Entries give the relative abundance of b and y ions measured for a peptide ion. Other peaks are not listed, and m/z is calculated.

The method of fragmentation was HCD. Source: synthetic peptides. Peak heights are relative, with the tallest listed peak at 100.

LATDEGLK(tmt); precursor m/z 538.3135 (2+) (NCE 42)
m/z:376.28 I:100 label:y1 | m/z:546.38 I:81 label:y3 | m/z:185.13 I:36 label:b2 |
m/z:675.42 I:33 label:y4 | m/z:489.36 I:26 label:y2 | m/z:790.45 I:19 label:y5 |
m/z:891.50 I:9 label:y6 | m/z:286.18 I:4 label:b3 | m/z:962.54 I:3 label:y7 |
m/z:401.20 I:2 label:b4

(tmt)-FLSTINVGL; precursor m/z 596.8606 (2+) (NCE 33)
m/z:905.53 I:100 label:b6 | m/z:678.40 I:59 label:b4 | m/z:791.49 I:45 label:b5 |
m/z:189.12 I:13 label:y2 | m/z:577.35 I:10 label:b3 | m/z:490.32 I:9 label:b2 |
m/z:132.10 I:7 label:y1 | m/z:1004.60 I:7 label:b7 | m/z:288.19 I:6 label:y3 |
m/z:1061.62 I:4 label:b8 | m/z:377.24 I:3 label:b1 | m/z:402.23 I:1 label:y4

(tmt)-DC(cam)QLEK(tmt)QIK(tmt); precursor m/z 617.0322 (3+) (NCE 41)
m/z:376.28 I:100 label:y1 | m/z:345.20 I:70 label:b1 | m/z:633.29 I:60 label:b3 |
m/z:489.36 I:50 label:y2 | m/z:875.41 I:45 label:b5 | m/z:680.87 I:38 label:b7(2+) |
m/z:746.37 I:36 label:b4 | m/z:616.84 I:33 label:b6(2+) | m/z:487.84 I:32 label:y4(2+) |
m/z:505.23 I:31 label:b2 | m/z:752.95 I:25 label:y8(2+) | m/z:552.36 I:13 label:y5(2+) |
m/z:608.91 I:13 label:y6(2+) | m/z:737.41 I:12 label:b8(2+) | m/z:672.93 I:6 label:y7(2+) |
m/z:974.68 I:5 label:y4 | m/z:1103.72 I:5 label:y5 | m/z:1216.80 I:3 label:y6 |
m/z:1232.67 I:2 label:b6 | m/z:1360.73 I:1 label:b7